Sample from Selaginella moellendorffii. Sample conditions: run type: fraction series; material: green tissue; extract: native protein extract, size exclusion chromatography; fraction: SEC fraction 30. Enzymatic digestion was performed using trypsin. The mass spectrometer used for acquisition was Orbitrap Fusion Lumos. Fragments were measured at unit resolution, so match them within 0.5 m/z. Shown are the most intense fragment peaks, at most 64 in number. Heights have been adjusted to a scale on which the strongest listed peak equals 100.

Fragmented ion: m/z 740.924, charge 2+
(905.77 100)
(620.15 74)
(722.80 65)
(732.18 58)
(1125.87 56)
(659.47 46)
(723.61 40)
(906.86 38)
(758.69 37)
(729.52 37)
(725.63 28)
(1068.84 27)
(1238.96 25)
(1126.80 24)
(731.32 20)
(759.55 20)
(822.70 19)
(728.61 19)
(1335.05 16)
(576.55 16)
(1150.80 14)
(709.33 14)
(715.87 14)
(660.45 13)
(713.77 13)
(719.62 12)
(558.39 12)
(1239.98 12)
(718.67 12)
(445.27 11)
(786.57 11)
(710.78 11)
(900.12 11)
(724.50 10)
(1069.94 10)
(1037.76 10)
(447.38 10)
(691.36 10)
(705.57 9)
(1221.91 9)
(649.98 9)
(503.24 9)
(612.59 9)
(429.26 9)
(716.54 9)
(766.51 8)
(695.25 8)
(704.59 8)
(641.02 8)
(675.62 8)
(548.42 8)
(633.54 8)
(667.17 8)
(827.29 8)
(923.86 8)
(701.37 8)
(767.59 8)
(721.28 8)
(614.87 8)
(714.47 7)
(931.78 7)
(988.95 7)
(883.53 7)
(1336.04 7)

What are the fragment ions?
  659.47 y6
  758.69 y7 +V
  905.77 y8 +F
  1068.84 y9 +Y
  1125.87 y10 +G
  1238.96 y11 +L
  620.15 y11^2
  576.55 b5
  822.70 b7 +FV
  923.86 b8 +T
  1037.76 b9 +N
  1150.80 b10 +I
  1221.91 b11 +A
  1335.05 b12 +L
  705.57 b6-18
  548.42 a5
  732.18 precursor-18^2
  660.45 y6 M+1
  759.55 y7 M+1
  906.86 y8 M+1
  1069.94 y9 M+1
  1126.80 y10 M+1
  1239.98 y11 M+1
  1336.04 b12 M+1

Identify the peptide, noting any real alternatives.
LELGYFVTNIALK
Estimated confidence: confident
Next best: none found

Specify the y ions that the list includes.
y6, y7, y8, y9, y10 and y11.

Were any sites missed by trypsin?
Missed cleavages: none.

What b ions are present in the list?
b5, b7, b8, b9, b10, b11 and b12.